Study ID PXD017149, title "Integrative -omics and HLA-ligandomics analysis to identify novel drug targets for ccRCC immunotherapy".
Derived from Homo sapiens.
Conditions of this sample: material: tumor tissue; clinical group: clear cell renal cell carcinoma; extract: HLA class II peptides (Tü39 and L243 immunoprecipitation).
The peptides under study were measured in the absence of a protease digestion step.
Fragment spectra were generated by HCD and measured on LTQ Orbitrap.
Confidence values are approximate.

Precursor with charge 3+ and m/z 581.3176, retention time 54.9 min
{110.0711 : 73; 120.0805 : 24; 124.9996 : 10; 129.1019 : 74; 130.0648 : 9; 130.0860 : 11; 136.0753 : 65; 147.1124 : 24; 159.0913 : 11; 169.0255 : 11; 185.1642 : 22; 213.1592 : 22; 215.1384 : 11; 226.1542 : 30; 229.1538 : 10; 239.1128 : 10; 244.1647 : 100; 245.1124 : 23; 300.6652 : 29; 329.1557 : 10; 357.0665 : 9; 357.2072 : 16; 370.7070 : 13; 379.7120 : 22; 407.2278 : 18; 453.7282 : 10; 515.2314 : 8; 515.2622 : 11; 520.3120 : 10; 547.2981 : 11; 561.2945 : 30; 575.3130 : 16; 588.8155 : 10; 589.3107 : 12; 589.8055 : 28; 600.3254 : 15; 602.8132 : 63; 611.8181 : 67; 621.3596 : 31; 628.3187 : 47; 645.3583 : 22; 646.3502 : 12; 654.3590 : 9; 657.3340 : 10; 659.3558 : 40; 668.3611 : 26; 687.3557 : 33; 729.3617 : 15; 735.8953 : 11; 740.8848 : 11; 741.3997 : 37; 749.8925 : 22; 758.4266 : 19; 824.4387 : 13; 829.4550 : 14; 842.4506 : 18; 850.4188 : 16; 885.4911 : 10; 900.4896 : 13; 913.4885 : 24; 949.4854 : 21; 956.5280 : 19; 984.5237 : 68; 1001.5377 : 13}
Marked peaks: 110.0711 = immonium H | 129.1019 = y1-H2O+ | 130.0860 = y1-NH3+ | 136.0753 = immonium Y | 147.1124 = y1+ | 159.0913 = immonium W | 215.1384 = int(LT) | 226.1542 = y2-H2O+ | 239.1128 = int(HT) | 244.1647 = y2+ | 329.1557 = b3+ | 370.7070 = y6-H2O++ | 379.7120 = y6++ | 407.2278 = y3+ | 515.2314 = b4+ | 515.2622 = int(HTLY) | 520.3120 = y4+ | 561.2945 = b10++ | 575.3130 = parent-H2O+++ | 600.3254 = a5+ | 602.8132 = b11-H2O++ | 611.8181 = b11++ | 621.3596 = y5+ | 628.3187 = b5+ | 659.3558 = b12-H2O++ | 668.3611 = b12++ | 740.8848 = b13-H2O++ | 741.3997 = b6+ | 749.8925 = b13++ | 824.4387 = b7-H2O+ | 829.4550 = y7+ | 842.4506 = b7+ | 885.4911 = a8+ | 900.4896 = y8+ | 913.4885 = b8+ | 956.5280 = a9+ | 984.5237 = b9+ | 1001.5377 = y9+
Putative IDs:
* GDRWILTAAHTLYPK (confidence 70%)
* GDRWILTAAHTIYPK (confidence 30%)